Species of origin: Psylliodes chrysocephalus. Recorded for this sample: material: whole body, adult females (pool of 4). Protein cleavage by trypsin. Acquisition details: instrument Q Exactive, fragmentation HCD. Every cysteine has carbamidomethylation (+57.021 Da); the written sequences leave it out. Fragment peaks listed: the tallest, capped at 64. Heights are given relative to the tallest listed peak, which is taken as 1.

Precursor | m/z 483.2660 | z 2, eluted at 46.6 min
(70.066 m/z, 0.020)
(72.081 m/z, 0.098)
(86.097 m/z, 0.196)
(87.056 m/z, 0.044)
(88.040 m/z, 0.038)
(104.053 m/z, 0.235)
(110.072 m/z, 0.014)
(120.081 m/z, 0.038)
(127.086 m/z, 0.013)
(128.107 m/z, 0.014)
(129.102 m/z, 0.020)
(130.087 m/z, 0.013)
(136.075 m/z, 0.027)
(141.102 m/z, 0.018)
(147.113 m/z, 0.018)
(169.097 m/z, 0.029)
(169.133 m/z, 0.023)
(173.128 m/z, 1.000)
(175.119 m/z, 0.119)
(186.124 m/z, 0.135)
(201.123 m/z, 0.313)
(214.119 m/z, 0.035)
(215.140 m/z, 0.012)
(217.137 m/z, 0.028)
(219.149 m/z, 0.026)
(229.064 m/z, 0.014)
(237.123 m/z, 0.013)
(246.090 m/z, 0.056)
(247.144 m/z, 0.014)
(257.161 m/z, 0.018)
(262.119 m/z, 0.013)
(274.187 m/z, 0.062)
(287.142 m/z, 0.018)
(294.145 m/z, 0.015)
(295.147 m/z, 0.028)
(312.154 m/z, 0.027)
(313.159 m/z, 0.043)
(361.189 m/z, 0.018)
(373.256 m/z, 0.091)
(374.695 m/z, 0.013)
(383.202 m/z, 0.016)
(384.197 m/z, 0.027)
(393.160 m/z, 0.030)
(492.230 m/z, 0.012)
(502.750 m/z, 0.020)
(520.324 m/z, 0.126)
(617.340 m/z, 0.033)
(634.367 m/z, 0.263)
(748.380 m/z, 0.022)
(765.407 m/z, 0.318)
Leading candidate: SLMNFVVR (99%)
Modifications: none | Formula: C43H72N12O11S | Theoretical neutral mass: 964.5164 Da | Error: +1.1 ppm | Intensity explained: 82% | Bond coverage: 6 of 7 | Organism: Psylliodes chrysocephalus | Neutral mass: 964.517 Da | Order not shown by the fragments: S1-L2
Assigned peaks: 72.08: V immonium, 86.10: L/I immonium, 87.06: N immonium, 104.05: M immonium, 120.08: F immonium, 173.13: a2, 175.12: y1, 201.12: b2, 219.15: internal FV-CO, 246.09: internal MN, 247.14: internal FV, 257.16: y2-NH3, 262.12: internal NF, 274.19: y2, 361.19: internal NFV, 373.26: y3, 374.70: y6-NH3++, 393.16: internal MNF, 492.23: internal MNFV, 520.32: y4, 617.34: y5-NH3, 634.37: y5, 748.38: y6-NH3, 765.41: y6